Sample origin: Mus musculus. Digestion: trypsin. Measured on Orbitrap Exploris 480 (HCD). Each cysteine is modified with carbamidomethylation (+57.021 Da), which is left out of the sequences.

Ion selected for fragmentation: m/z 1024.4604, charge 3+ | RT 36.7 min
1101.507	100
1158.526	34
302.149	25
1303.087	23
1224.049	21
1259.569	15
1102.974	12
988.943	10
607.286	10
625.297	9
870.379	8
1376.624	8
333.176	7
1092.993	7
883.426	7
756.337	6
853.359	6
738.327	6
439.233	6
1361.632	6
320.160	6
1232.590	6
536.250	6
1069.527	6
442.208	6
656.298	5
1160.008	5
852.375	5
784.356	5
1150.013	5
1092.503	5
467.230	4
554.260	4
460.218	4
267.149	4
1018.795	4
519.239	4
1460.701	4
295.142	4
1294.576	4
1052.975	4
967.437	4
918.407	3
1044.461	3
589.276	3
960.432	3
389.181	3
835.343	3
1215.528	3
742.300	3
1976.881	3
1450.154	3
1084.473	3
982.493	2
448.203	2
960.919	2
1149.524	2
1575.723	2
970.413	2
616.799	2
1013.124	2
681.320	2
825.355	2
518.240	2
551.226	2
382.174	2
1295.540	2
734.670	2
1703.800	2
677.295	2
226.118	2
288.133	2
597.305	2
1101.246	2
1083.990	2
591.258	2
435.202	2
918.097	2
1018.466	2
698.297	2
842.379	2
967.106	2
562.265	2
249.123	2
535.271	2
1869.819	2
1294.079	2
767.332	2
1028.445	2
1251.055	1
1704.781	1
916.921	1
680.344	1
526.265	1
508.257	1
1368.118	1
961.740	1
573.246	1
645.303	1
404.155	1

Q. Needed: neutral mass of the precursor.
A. 3070.359 Da, calculated as (m/z − 1.00728) × 3.

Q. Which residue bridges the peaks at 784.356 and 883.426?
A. The peaks are 99.070 apart, matching valine (V) with residue mass 99.068.

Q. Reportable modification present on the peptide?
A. The answer is no.

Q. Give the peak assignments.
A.
333.176 → y3
448.203 → y4
519.239 → y5
656.298 → y6
784.356 → y7
883.426 → y8
982.493 → y9
1069.527 → y10
535.271 → y10 2+
1232.590 → y11
616.799 → y11 2+
1361.632 → y12
681.320 → y12 2+
1460.701 → y13
1575.723 → y14
1703.800 → y15
916.921 → y16 2+
960.432 → y17 2+
1976.881 → y18
988.943 → y18 2+
1052.975 → y19 2+
1101.507 → y20 2+
1158.526 → y21 2+
1224.049 → y22 2+
1259.569 → y23 2+
1303.087 → y24 2+
1376.624 → y25 2+
1450.154 → y26 2+
320.160 → b3
467.230 → b4
554.260 → b5
625.297 → b6
756.337 → b7
870.379 → b8
967.437 → b9
767.332 → y7-NH3
526.265 → y10-H2O 2+
1044.461 → y19-NH3 2+
1092.503 → y20-H2O 2+
1092.993 → y20-NH3 2+
1149.524 → y21-H2O 2+
1150.013 → y21-NH3 2+
1215.528 → y22-NH3 2+
1251.055 → y23-NH3 2+
1294.079 → y24-H2O 2+
1294.576 → y24-NH3 2+
302.149 → b3-H2O
536.250 → b5-H2O
607.286 → b6-H2O
738.327 → b7-H2O
852.375 → b8-H2O
853.359 → b8-NH3
439.233 → a4
597.305 → a6
1018.466 → prec-H2O 3+
1018.795 → prec-NH3 3+
226.118 → internal PQ
249.123 → internal TF
267.149 → internal FF-CO
295.142 → internal FF
382.174 → internal FFS

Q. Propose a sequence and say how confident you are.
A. ATFFSAMNPQGSEQDVEYSVVQHADGEK
Conf.: 99%

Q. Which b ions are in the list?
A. b3, b4, b5, b6, b7, b8 and b9.

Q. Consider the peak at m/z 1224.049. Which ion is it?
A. m/z 1224.049 is assigned as y22 2+, that is, the last 22 residues (MNPQGSEQDVEYSVVQHADGEK), charge 2+.

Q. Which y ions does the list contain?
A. y3, y4, y5, y6, y7, y8, y9, y10, y11, y12, y13, y14, y15, y16, y17, y18, y19, y20, y21, y22, y23, y24, y25 and y26.